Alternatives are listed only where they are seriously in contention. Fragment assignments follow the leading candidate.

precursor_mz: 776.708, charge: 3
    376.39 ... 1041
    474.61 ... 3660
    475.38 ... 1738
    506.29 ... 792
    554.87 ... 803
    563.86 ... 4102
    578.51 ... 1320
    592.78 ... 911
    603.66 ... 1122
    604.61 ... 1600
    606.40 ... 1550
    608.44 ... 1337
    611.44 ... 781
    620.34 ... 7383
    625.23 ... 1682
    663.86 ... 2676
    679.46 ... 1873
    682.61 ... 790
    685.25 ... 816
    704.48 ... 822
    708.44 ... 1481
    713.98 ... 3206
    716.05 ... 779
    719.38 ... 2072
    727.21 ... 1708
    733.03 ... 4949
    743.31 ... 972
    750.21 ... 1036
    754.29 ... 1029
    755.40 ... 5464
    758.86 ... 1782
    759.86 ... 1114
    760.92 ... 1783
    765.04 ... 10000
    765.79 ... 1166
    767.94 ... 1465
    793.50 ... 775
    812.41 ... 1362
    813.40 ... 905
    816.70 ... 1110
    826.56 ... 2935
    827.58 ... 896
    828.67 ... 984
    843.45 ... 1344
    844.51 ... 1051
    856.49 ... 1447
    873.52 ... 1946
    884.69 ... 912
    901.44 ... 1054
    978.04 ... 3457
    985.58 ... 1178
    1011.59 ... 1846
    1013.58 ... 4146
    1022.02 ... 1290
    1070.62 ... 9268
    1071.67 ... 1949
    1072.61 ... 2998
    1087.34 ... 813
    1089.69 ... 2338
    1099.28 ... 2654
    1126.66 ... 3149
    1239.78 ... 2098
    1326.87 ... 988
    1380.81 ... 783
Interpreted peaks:
873.52 → y8
1089.69 → y10
578.51 → b4
679.46 → b5
826.56 → b6
1011.59 → b8
506.29 → b8++
1126.66 → b9
563.86 → b9++
1239.78 → b10
620.34 → b10++
1326.87 → b11
663.86 → b11++
978.04 → b16++
1013.58 → b17++
1070.62 → b18++
1099.28 → b19++
856.49 → y8-NH3
985.58 → y9-NH3
1072.61 → y10-NH3
611.44 → b10-H2O++
827.58 → b6 isotope
Proposed peptides:
  (tmt)-GAGYTFGQDISETFNHANGL (prob. 0.99)
Modifications: a TMT 6/10/11-plex tag on the N-terminus
Calculated mass: 2327.1021 Da
Intensity explained: 45%
Bond coverage: 12 of 19
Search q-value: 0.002
Neutral mass: 2327.102 Da
Termini: one end was not made by the enzyme

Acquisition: Origin (species): Homo sapiens. The sample: run type: fraction series; strain: Jurkat; material: cells; health: T-cell acute lymphoblastic leukemia cell line; time: 4 hours; tmt channels: vehicle (DMSO) x3, ALV1 1 µM, ALV2 1 µM; fraction: 18. Cleavage enzyme: trypsin. Mass spectrometer Orbitrap Fusion Lumos, fragmentation CID. Fragment tolerance: 0.5 m/z.